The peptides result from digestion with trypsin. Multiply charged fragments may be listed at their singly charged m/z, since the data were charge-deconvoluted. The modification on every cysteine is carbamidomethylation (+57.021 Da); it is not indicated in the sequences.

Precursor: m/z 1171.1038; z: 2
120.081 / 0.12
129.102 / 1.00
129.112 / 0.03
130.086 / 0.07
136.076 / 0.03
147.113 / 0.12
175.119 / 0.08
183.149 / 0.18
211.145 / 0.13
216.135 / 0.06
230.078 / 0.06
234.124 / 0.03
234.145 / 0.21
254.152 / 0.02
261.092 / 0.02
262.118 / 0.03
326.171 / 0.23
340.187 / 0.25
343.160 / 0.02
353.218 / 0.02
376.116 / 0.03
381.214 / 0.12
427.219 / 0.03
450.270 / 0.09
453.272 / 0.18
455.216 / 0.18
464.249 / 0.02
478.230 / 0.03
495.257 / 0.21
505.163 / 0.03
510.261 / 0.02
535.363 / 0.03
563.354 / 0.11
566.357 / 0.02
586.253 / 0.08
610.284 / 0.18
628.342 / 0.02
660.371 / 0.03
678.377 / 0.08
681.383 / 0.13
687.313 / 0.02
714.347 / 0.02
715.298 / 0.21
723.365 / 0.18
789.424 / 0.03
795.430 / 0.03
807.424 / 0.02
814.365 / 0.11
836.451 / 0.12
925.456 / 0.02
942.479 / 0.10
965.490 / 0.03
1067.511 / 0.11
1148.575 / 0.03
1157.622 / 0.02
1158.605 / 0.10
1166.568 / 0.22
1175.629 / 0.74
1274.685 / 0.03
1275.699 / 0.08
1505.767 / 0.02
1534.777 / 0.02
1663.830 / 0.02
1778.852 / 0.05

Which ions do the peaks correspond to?
147.113 = y1, 234.145 = y2, 381.214 = y3, 495.257 = y4, 610.284 = y5, 723.365 = y6, 836.451 = y7, 965.490 = y8, 1175.629 = y10, 1274.685 = y11, 1534.777 = y13, 1663.830 = y14, 1778.852 = y15, 353.218 = b3, 450.270 = b4, 563.354 = b5, 678.377 = b6, 807.424 = b7, 1067.511 = b9, 1166.568 = b10, 1505.767 = b13, 129.102 = y1-H2O, 130.086 = y1-NH3, 216.135 = y2-H2O, 478.230 = y4-NH3, 1157.622 = y10-H2O, 1158.605 = y10-NH3, 660.371 = b6-H2O, 1148.575 = b10-H2O, 535.363 = a5, 183.149 = int(PL-CO), 211.145 = int(PL), 230.078 = int(DN), 234.124 = int(NF-CO), 261.092 = int(EM), 262.118 = int(NF), 326.171 = int(PLD), 340.187 = int(PLE), 343.160 = int(LDN), 376.116 = int(DEM), 453.272 = int(PLEL), 455.216 = int(PLDE), 505.163 = int(DEME), 566.357 = int(PLELL), 586.253 = int(PLDEM), 681.383 = int(PLELLD), 715.298 = int(PLDEME), 120.081 = imm F

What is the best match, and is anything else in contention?
(-17.03)-QLKPLDEMEVPLELLDNFSK [99%]